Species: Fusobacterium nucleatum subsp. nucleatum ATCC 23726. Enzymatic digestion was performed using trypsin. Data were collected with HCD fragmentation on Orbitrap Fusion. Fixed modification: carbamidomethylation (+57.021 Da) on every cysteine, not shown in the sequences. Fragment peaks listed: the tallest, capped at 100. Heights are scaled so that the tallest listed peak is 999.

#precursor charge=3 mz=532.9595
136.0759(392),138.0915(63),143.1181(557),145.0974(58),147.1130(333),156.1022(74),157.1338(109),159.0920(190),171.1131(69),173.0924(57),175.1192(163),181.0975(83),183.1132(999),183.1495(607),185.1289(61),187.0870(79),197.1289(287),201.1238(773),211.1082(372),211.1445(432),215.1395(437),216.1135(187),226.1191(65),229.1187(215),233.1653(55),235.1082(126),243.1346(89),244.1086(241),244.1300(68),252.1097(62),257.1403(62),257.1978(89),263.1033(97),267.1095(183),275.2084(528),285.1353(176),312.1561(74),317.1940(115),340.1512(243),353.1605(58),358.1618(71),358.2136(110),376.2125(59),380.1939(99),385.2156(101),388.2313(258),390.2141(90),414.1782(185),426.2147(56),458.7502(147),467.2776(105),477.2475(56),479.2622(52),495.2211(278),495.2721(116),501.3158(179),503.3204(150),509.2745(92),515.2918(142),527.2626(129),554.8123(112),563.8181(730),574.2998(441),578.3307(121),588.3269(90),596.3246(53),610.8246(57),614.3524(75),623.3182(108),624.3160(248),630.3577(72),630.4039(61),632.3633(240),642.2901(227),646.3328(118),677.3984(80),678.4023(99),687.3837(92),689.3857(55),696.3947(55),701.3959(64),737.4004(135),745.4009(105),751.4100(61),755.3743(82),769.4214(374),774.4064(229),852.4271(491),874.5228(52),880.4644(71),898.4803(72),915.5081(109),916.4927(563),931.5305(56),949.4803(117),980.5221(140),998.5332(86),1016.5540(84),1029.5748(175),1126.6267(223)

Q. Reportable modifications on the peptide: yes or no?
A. Yes (deamidation on N11).

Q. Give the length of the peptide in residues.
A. It contains 13 residues.

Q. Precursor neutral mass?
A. That works out to 1595.857 Da: (m/z − 1.00728) × 3.

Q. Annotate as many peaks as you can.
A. 147.11 y1, 201.12 a2, 211.11 b2-H2O, 229.12 b2, 257.20 y2-H2O, 275.21 y2, 340.15 b3-H2O, 358.16 b3, 358.21 PLF internal, 376.21 y6-H2O 2+, 380.19 HEL internal, 385.22 y6 2+, 414.18 FHE internal, 458.75 y7 2+, 495.22 HELN(deam) internal, 495.27 PLFH internal, 503.32 y4, 515.29 y8 2+, 527.26 LFHE internal, 554.81 y9-H2O 2+, 563.82 y9 2+, 614.35 y5-H2O, 624.32 PLFHE internal, 632.36 y5, 737.40 PLFHEL internal, 751.41 y6-H2O, 769.42 y6, 898.48 y7-H2O, 916.49 y7, 1029.57 y8, 1126.63 y9

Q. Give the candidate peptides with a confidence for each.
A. EVEIPLFHELN(deam)KK
Assignment confidence: 98%
Competing matches: none

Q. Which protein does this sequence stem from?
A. 4-phosphoerythronate dehydrogenase (pdxB, D5RE86), residues 10 to 22.

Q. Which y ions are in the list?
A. y1, y2, y4, y5, y6, y7, y8 and y9.